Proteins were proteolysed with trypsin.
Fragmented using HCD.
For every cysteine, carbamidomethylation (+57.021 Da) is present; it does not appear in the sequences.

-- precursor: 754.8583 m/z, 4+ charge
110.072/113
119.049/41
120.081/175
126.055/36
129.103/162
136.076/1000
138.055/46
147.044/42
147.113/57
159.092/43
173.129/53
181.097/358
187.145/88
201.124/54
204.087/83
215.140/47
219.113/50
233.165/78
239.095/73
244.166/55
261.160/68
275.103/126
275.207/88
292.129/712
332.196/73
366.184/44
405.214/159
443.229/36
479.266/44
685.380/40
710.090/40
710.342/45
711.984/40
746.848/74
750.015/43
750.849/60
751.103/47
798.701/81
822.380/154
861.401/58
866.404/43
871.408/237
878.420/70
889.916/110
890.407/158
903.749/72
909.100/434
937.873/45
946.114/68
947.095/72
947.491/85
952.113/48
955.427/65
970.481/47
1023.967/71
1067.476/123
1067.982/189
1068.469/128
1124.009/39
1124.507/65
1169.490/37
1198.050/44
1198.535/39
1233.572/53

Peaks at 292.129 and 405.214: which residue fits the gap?
The gap amounts to 113.085; the matching residue is leucine or isoleucine (L/I) at residue mass 113.084.

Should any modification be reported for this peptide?
Nope.

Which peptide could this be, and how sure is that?
  YQLFAFISHMGTSTMCGHYVCHIKK | 0.99

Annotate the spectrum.
imm H 110.072; imm F 120.081; y1-H2O 129.103; imm Y 136.076; y1 147.113; internal IS-CO 173.129; internal IS 201.124; internal FA 219.113; internal LF-CO 233.165; internal LF 261.160; b2-NH3 275.103; y2 275.207; b2 292.129; internal LFA 332.196; internal FAF 366.184; b3 405.214; internal LFAF 479.266; y5 685.380; y18³⁺ 711.984; y20³⁺ 798.701; y21³⁺ 822.380; y14²⁺ 861.401; y22³⁺ 871.408; y15²⁺ 889.916; y23³⁺ 909.100; y16²⁺ 955.427; y17²⁺ 1023.967; y18²⁺ 1067.476; y18²⁺ 13C 1067.982; y19²⁺ 1124.009; y19²⁺ 13C 1124.507